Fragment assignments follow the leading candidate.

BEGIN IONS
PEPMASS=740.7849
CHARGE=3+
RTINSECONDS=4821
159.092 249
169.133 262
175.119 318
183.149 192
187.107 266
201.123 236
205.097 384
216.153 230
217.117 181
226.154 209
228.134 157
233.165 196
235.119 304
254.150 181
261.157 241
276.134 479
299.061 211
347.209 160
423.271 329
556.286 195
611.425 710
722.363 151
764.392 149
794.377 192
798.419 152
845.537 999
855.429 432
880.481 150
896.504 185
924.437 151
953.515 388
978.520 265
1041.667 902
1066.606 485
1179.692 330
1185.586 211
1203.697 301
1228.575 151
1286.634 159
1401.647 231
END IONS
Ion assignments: 175.119: y1 +R; 611.425: y5; 845.537: y7 +PH; 423.271: y7++; 1041.667: y9 +PV; 261.157: b2 +FL; 896.504: b8; 953.515: b9 +G; 1066.606: b10 +L; 1179.692: b11 +L; 233.165: a2; 235.119: int. PH
Interpretation: FLQHGTLVGLLPVPHPILIR
Probability: 0.90
Modified residues: none
Calculated mass: 2219.3307 Da
Mass error: +1.0 ppm
Matched intensity: 46%
Cleavages seen: 8 of 19
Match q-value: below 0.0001
Stretches of unproven order: F1-L2, Q3-V8, P12-V13, P14-H15, P16-I19
Further peaks fit a co-eluting peptide: FGAVFLWDTGSSVGEITGHNK, charge 3, m/z 741.37; its peaks: 205.097: b2; 276.134: b3; 556.286: y5; 855.429: y8; 1185.586: y12; 1286.634: y13

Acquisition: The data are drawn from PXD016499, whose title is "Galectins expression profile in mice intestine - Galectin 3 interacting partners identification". Derived from Mus musculus. Sample details: strain: C57BL/6; material: jejunum enterocytes. Protein digestion was performed with trypsin. The spectra were recorded with HCD fragmentation.